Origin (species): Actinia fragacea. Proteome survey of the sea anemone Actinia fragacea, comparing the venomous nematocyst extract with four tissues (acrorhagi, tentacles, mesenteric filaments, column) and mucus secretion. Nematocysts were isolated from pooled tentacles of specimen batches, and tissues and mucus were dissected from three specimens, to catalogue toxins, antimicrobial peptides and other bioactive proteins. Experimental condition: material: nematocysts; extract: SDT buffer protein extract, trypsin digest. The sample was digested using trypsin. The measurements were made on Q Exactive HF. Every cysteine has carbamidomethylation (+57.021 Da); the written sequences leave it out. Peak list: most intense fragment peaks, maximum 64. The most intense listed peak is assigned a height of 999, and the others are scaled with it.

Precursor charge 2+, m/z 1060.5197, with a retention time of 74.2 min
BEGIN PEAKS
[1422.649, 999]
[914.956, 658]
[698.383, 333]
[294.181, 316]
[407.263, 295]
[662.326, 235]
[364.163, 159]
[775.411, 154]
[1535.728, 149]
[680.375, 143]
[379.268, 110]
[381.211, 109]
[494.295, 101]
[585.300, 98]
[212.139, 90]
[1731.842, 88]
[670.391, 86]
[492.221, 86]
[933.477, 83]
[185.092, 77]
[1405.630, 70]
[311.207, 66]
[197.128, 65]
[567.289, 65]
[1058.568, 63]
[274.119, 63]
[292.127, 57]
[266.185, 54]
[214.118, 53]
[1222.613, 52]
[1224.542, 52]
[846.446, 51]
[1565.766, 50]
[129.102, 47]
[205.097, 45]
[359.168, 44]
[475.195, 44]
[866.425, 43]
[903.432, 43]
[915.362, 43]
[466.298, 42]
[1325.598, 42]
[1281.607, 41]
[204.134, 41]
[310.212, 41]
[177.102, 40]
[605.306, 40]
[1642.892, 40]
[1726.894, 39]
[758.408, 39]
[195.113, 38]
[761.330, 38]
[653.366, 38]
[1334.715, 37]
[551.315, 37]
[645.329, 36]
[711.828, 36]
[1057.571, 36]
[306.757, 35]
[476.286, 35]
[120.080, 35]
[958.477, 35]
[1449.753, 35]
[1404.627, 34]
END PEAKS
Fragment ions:
y13 1422.649
y17++ 914.956
b7 698.383
internal PPV 294.181
internal PPVI 407.263
y6 662.326
y3 364.163
y7 775.411
y14 1535.728
b7-H2O 680.375
internal SPPV 381.211
b6 585.300
y16 1731.842
a7 670.391
y4 492.221
y9 933.477
internal SP 185.092
y13-NH3 1405.630
internal PV 197.128
b6-H2O 567.289
b3-H2O 274.119
b3 292.127
y11 1224.542
y8 846.446
y1-H2O 129.102
b2 205.097
y4-NH3 475.195
y16++ 866.425
y12 1325.598
y2 204.134
internal PVI 310.212
a2 177.102
y5 605.306
internal PP 195.113
y13++ 711.828
immonium F 120.080
y18++ 958.477
y13-H2O 1404.627
Ranking:
* GFSPPVIPTCMSALGLQCGK, 99%
Molecular formula: C92H150N24O27S3
Monoisotopic mass: 2119.0264 Da
Bond coverage: 15 of 19
Source protein: Uncharacterized protein LOC116298543 (LOC116298543, A0A6P8ICS9)
Position in protein: 659-678
Precursor neutral mass: 2119.025 Da